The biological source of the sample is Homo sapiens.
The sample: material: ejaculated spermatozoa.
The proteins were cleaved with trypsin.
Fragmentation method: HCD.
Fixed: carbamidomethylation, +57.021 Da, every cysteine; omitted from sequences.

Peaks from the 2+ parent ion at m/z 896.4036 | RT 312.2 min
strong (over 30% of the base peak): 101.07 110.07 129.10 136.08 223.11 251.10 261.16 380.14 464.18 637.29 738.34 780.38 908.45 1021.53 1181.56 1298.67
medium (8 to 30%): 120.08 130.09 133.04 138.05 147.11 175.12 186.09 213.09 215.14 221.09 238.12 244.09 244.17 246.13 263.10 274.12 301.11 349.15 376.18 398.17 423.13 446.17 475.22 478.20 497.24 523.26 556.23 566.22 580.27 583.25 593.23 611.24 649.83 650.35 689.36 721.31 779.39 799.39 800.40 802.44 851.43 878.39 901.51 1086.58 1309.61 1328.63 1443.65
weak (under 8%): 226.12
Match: YGQDFCLGITGGFDNK - 99%
Formula: C79H114N20O26S; Share of listed intensity explained: 58%; Backbone bonds with an ion: 13 of 15; Protein's organism: Homo sapiens; Measured neutral mass: 1790.793 Da; Residues whose order the peaks leave open: Y1-G2, G12-F13
Peak labels:
Q immonium 101.07
F immonium 120.08
y1-H2O 129.10
y1-NH3 130.09
C(cam) immonium 133.04
Y immonium 136.08
y1 147.11
GQ internal 186.09
IT internal 215.14
b2 221.09
QD internal 244.09
CL-CO internal 246.13
y2 261.16
DF internal 263.10
CL internal 274.12
GQD internal 301.11
b3 349.15
y3 376.18
DFC internal 423.13
b4-H2O 446.17
b4 464.18
y5 580.27
a5 583.25
b5-H2O 593.23
b5 611.24
y6 637.29
y7 738.34
y8 851.43
y9 908.45
y10 1021.53
y11 1181.56
y12 1328.63
y13 1443.65